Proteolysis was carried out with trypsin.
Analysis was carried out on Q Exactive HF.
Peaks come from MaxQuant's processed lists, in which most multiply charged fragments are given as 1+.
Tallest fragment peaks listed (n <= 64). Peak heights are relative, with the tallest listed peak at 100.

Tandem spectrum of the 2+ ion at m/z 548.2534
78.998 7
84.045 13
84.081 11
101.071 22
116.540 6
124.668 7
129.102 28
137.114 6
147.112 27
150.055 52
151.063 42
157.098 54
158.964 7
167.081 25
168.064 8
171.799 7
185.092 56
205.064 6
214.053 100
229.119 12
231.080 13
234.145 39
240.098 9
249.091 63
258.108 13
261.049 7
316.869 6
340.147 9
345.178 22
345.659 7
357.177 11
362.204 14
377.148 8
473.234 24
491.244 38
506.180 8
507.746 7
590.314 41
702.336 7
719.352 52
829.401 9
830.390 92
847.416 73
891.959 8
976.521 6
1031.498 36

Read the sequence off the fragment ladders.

The precursor is at m/z 548.2534, its charge is 2+, and its neutral mass is 1094.492 Da.

Beginning at water plus a proton (19.018), read the y ions from the C-terminus:
y1 147.112: +128.094 = K
y2 234.145: +87.033 = S
y3 362.204: +128.059 = Q
y4 491.244: +129.040 = E
y5 590.314: +99.070 = V
y6 719.352: +129.038 = E
y7 847.416: +128.064 = Q
Subtracting the last y ion from MH+: 248.08 = a mass that would fit M(+15.99) + T

b fragments, read from the N-terminus, starting with one proton (1.007):
b2 249.091: +248.084 = a mass that would fit M(+15.99) + T
b3 377.148: +128.057 = Q

From these steps alone: <248.084>QEVEQSK.

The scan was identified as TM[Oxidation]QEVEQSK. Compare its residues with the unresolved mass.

TM[Oxidation] weighs 248.083, for the gap of 248.084.
The whole peptide comes to 1094.491 Da, against 1094.492 measured.

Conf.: 0.99
Identified fragments:
- y1, 147.112
- y2, 234.145
- y3, 362.204
- y4, 491.244
- y5, 590.314
- y6, 719.352
- y7, 847.416
- b2, 249.091
- b3, 377.148
- y1-H2O, 129.102
- y3-NH3, 345.178
- y4-H2O, 473.234
- y6-NH3, 702.336
- y7-H2O, 829.401
- y7-NH3, 830.390
- b2-CH4SO, 185.092
- b2-H2O, 231.080
- int(EV), 229.119
- int(QE-H2O), 240.098
- int(QE), 258.108
- int(QEV), 357.177
- E-H2O immonium, 84.045
- K-NH3 immonium, 84.081
- Q immonium, 101.071